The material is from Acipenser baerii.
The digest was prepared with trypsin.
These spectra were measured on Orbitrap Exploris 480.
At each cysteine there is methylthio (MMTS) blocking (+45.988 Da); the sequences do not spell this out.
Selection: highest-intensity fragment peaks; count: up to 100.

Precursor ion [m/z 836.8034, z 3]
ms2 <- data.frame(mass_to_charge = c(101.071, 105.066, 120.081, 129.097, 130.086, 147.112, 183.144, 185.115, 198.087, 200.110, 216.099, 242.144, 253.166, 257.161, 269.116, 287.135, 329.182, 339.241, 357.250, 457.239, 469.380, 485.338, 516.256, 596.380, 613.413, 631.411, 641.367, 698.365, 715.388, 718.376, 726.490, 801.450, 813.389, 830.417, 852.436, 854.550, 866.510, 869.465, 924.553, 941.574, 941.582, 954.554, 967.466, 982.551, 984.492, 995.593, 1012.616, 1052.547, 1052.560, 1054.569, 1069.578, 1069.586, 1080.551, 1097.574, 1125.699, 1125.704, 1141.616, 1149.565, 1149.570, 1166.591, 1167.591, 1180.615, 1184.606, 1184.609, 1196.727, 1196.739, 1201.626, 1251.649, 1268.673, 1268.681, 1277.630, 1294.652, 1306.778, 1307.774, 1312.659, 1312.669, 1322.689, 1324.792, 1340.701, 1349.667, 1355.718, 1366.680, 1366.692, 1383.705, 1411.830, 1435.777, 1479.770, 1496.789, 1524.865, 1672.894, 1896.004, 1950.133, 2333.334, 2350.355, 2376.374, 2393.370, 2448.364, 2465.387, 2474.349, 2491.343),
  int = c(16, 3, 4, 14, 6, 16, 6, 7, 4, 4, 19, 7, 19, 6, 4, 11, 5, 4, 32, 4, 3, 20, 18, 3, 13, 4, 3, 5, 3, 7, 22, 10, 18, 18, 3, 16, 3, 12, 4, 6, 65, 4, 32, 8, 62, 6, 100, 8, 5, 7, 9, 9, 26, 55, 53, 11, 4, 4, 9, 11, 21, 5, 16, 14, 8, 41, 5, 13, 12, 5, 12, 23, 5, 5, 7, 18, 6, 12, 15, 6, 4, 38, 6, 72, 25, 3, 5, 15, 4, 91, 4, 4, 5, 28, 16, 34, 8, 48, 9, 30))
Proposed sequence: DPFRPAEK(+43.01)LSQALASQLQKPIK
Match probability: 90%
PTMs: carbamylation on K8
Calculated mass: 2507.3860 Da
Precursor mass error: +0.9 ppm
Intensity explained: 58%
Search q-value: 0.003
Observed mass: 2507.388 Da
Stretches of unproven order: P2-R4, P5-E7, Q18-K19, P20-I21
Fragment ions: 101.071 -> imm Q; 120.081 -> imm F; 130.086 -> y1-NH3; 147.112 -> y1; 198.087 -> int SQ-H2O; 216.099 -> int SQ; 257.161 -> int QK; 287.135 -> int SQA; 329.182 -> int LSQ; 339.241 -> y3-H2O; 357.250 -> y3; 457.239 -> int SQLQ; 516.256 -> b4; 596.380 -> y5-NH3; 698.365 -> int PFRPAE; 726.490 -> y6; 813.389 -> b7; 854.550 -> y7; 924.553 -> y8-NH3; 941.574 -> y8; 967.466 -> b8-NH3; 984.492 -> b8; 995.593 -> y9-NH3; 1012.616 -> y9; 1069.578 -> a9; 1080.551 -> b9-NH3; 1097.574 -> b9; 1125.699 -> y10; 1166.591 -> b10-H2O; 1167.591 -> b10-NH3; 1184.606 -> b10; 1196.739 -> y11; 1294.652 -> b11-H2O; 1306.778 -> y12-H2O; 1307.774 -> y12-NH3; 1312.669 -> b11; 1324.792 -> y12; 1366.680 -> b12-NH3; 1383.705 -> b12; 1411.830 -> y13; 1479.770 -> b13-NH3; 1496.789 -> b13; 1896.004 -> b17; 2393.370 -> y21